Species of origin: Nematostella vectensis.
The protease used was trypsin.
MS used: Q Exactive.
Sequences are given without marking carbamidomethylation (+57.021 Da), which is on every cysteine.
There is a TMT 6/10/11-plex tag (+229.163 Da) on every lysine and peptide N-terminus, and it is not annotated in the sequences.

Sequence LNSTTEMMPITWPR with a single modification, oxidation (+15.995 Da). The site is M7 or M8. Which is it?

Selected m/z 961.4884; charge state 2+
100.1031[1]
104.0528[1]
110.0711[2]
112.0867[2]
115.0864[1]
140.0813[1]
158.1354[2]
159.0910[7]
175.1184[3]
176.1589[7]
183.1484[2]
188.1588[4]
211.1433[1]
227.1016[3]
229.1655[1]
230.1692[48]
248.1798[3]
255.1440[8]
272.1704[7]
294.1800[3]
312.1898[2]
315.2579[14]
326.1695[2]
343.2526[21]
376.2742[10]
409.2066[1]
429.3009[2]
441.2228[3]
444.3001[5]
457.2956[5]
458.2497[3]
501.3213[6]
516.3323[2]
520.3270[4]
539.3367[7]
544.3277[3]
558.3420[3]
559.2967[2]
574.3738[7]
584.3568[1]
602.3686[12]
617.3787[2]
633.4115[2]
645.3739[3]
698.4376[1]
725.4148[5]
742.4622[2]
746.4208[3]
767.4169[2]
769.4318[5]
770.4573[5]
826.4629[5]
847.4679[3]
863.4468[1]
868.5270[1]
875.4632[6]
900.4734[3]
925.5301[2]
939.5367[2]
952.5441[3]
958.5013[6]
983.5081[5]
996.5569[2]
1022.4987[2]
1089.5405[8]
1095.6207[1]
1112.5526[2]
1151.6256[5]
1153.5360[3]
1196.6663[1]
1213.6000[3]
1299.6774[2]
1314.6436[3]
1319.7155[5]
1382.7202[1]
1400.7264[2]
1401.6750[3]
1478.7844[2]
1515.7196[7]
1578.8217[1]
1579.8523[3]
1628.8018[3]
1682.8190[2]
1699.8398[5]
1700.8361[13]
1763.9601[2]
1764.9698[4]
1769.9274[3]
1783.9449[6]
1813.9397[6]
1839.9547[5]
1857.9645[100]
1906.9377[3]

M7 bears the modification, and the peptide is LNSTTEM[+15.9949]MPITWPR. There is a fit between y(7)+ at 900.4734 and b(7)+ at 1022.4987 and M7, and none between y(7)+ at 900.4734 and b(7)+ at 1022.4987 and M8.

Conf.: secure
Fragment annotation: y(1)+ at 175.1184, y(2)+ at 272.1704, y(3)+ at 458.2497, y(4)+ at 559.2967, y(6)+ at 769.4318, y(7)+ at 900.4734, b(1)+ at 343.2526, b(2)+ at 457.2956, b(3)+ at 544.3277, b(4)+ at 645.3739, b(5)+ at 746.4208, b(6)+ at 875.4632, b(7)+ at 1022.4987, b(8)+ at 1153.5360, y(2)-NH3+ at 255.1440, y(3)-NH3+ at 441.2228, y(8)-CH4SO+ at 983.5081, y(9)-CH4SO+ at 1112.5526, y(10)-CH4SO+ at 1213.6000, y(11)-CH4SO+ at 1314.6436, y(12)-CH4SO+ at 1401.6750, y(13)-CH4SO+ at 1515.7196, b(7)-CH4SO+ at 958.5013, b(8)-CH4SO+ at 1089.5405, b(10)-CH4SO+ at 1299.6774, b(11)-CH4SO+ at 1400.7264, a(1)+ at 315.2579, a(2)+ at 429.3009, a(3)+ at 516.3323, a(4)+ at 617.3787, a(6)+ at 847.4679, internal PIT-H2O at 294.1800, internal PIT at 312.1898, imm(M) at 104.0528, imm(R-NH3) at 112.0867, imm(W) at 159.0910, tag ion at 230.1692